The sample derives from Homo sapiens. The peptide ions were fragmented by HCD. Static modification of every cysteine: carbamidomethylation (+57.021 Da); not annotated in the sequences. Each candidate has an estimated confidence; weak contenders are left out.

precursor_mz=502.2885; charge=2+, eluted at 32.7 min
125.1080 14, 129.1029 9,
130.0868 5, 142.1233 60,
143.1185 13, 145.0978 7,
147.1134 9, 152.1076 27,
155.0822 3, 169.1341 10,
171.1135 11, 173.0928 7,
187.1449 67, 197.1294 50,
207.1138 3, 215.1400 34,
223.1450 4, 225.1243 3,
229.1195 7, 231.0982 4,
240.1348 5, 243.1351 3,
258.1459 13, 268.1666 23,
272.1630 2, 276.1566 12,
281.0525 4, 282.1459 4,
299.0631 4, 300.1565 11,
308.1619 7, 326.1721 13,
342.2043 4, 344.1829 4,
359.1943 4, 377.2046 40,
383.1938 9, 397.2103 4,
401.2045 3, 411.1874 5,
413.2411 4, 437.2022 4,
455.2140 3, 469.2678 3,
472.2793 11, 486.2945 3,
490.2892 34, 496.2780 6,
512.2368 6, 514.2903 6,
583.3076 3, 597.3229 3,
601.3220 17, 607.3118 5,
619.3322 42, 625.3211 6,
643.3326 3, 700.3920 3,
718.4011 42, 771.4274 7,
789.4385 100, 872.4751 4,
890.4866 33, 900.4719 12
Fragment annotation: y1-H2O at 129.1029 | y1-NH3 at 130.0868 | int(AV-CO) at 143.1185 | int(TA-CO) at 145.0978 | y1 at 147.1134 | int(TA-H2O) at 155.0822 | int(AV) at 171.1135 | int(TA) at 173.0928 | a2 at 187.1449 | b2-H2O at 197.1294 | b2 at 215.1400 | int(EL-H2O) at 225.1243 | int(VE) at 229.1195 | int(TE) at 231.0982 | int(EL) at 243.1351 | y2-H2O at 258.1459 | b3-H2O at 268.1666 | int(TAV) at 272.1630 | y2 at 276.1566 | int(AVE-H2O) at 282.1459 | int(AVE) at 300.1565 | int(ELT-H2O) at 326.1721 | int(VEL) at 342.2043 | int(ELT) at 344.1829 | y3-H2O at 359.1943 | y3 at 377.2046 | int(TAVE) at 401.2045 | int(AVEL) at 413.2411 | y4-H2O at 472.2793 | a5 at 486.2945 | y4 at 490.2892 | b5-H2O at 496.2780 | b5 at 514.2903 | y5-H2O at 601.3220 | y5 at 619.3322 | y6-H2O at 700.3920 | y6 at 718.4011 | y7-H2O at 771.4274 | y7 at 789.4385 | y8-H2O at 872.4751 | y8 at 890.4866
Ranked matches:
  LTAVELTEK (confidence 0.99)
Modifications: none
Theoretical neutral mass: 1002.5597 Da
Precursor error: +2.7 ppm
Matched intensity: 77%
Cleavages seen: 8 of 8
Source protein: Alpha-globin transcription factor CP2 (TFCP2, Q12800)
Residues: 435-443
Organism: Homo sapiens
Precursor neutral mass: 1002.562 Da